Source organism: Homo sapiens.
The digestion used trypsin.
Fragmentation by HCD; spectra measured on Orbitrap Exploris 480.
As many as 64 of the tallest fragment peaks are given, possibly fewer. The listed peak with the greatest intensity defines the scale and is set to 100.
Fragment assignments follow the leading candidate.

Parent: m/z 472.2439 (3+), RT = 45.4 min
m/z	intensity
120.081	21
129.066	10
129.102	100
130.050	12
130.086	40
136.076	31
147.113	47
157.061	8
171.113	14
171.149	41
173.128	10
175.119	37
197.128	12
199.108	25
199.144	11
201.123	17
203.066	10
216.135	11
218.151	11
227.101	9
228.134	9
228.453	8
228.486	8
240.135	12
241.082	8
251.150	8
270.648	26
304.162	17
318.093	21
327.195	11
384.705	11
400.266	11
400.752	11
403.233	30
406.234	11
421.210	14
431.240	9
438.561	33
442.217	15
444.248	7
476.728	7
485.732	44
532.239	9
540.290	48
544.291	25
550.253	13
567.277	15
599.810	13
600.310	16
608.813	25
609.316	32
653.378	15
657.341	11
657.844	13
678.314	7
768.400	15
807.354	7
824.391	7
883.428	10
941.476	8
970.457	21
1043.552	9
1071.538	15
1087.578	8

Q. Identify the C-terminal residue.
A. Lysine (K)

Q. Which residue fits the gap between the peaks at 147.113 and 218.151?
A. Gap 71.038: alanine (A), residue mass 71.037.

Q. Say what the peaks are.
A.
  147.11 y1 +K
  218.15 y2 +A
  400.75 y7^2+
  1087.58 y10 +GDD
  544.29 y10^2+
  608.81 y11^2+ +E
  657.34 y12^2+ +P
  438.56 y12^3+
  199.11 b2 +TP
  129.10 y1-H2O
  130.09 y1-NH3
  201.12 y2-NH3
  599.81 y11-H2O^2+
  171.11 a2
  600.31 y11-H2O^2+ M+1
  609.32 y11^2+ M+1
  657.84 y12^2+ M+1

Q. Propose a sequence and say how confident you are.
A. TPEGDDLERALAK, 99%
Probable co-eluting peptide: KEYEQELSDDLHVER, charge 4, m/z 473.23; its peaks: y1 175.12, y2 304.16, y3 403.23, b3 421.21, y4 540.29, b4 550.25, y5 653.38, b5 678.31, y6 768.40, b6 807.35, y7 883.43, y8 970.46